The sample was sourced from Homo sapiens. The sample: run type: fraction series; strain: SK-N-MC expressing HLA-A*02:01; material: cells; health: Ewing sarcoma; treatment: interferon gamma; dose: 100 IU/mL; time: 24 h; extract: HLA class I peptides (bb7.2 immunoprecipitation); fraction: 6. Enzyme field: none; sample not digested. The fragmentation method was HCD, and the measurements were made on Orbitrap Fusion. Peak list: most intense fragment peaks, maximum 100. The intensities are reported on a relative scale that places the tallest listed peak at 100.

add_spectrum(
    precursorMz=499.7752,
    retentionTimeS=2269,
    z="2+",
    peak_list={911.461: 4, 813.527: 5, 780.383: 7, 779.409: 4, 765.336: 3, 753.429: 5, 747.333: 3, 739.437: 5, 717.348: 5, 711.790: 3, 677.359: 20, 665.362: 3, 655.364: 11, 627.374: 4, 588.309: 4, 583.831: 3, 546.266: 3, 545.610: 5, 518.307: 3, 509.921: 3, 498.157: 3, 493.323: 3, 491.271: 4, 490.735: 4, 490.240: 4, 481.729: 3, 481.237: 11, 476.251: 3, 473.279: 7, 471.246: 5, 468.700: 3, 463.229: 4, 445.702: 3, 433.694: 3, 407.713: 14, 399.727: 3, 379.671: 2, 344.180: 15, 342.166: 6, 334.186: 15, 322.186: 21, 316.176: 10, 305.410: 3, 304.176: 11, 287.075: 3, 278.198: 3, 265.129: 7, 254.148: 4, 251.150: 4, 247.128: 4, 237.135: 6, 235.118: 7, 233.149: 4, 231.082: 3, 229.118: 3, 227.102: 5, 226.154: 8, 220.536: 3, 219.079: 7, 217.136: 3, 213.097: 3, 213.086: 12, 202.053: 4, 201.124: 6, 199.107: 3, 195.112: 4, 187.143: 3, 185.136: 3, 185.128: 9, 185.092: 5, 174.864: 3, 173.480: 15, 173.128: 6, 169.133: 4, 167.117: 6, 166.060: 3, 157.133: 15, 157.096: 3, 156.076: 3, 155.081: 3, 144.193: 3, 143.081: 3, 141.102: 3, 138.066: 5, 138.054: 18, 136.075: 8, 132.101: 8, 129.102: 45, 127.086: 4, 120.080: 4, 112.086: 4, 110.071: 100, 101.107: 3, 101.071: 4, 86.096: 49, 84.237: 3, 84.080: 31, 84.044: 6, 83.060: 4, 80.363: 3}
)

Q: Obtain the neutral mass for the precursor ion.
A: Subtract 1.00728 from the m/z and multiply the result by 2: 997.536 Da.

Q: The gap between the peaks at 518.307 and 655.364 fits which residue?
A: Gap 137.057: histidine (H), residue mass 137.059.

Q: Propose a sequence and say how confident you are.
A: ALHPVHPDI (secure, 99%)

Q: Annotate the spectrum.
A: immonium L/I 86.096 | immonium H 110.071 | y1 132.101 | a2 157.133 | b2-H2O 167.117 | internal-PD-CO 185.092 | b2 185.128 | internal-PD 213.086 | y2-H2O 229.118 | internal-HP 235.118 | internal-VH 237.135 | y2 247.128 | internal-LH 251.150 | b3-H2O 304.176 | b3 322.186 | internal-HPV 334.186 | y3 344.180 | y7++ 407.713 | y4-H2O 463.229 | internal-HPVH 471.246 | y4 481.237 | b5 518.307 | internal-PVHPD 546.266 | a6 627.374 | b6 655.364 | y6 677.359

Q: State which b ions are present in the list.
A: b2, b3, b5 and b6.